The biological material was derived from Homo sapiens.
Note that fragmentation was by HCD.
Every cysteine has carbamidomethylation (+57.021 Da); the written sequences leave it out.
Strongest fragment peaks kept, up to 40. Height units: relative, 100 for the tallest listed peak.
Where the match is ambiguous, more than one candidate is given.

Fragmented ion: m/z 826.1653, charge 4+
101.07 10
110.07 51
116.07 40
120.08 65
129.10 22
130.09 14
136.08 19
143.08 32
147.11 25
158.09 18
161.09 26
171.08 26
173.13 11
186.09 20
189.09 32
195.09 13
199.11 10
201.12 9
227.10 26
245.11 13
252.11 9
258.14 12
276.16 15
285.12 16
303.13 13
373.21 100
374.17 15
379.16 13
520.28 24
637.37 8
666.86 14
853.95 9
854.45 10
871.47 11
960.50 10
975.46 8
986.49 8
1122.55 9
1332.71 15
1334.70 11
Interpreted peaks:
mz,ion
147.11,y1 +K
276.16,y2 +E
373.21,y3 +P
520.28,y4 +F
871.47,y7 +HTL
1332.71,y11
666.86,y11++
853.95,y15++
189.09,b2 +ST
303.13,b3 +N
374.17,b4 +A
129.10,y1-H2O
130.09,y1-NH3
258.14,y2-H2O
854.45,y7-NH3
171.08,b2-H2O
285.12,b3-H2O
161.09,a2
158.09,int. NA-CO
173.13,int. SL-CO
186.09,int. NA
195.09,int. GH
199.11,int. PE-CO
201.12,int. SL
227.10,int. PE
252.11,int. HN
101.07,imm(Q)
110.07,imm(H)
120.08,imm(F)
Likeliest peptide: STNASFTLGHGFQFVSLSSPLHNHTLFPEK at M+1 0.90
Mods: none
Molecular formula: C151H222N40O44
Calculated monoisotopic mass: 3299.6364 Da
Explained intensity: 79%
Backbone bonds with an ion: 10 of 29
Protein: Zinc finger protein 281 (ZNF281, Q9Y2X9)
Protein positions: 679-708
Protein's organism: Homo sapiens
Residues whose order the peaks leave open: S1-T2, S5-V15, S16-S19, P20-N23, H24-L26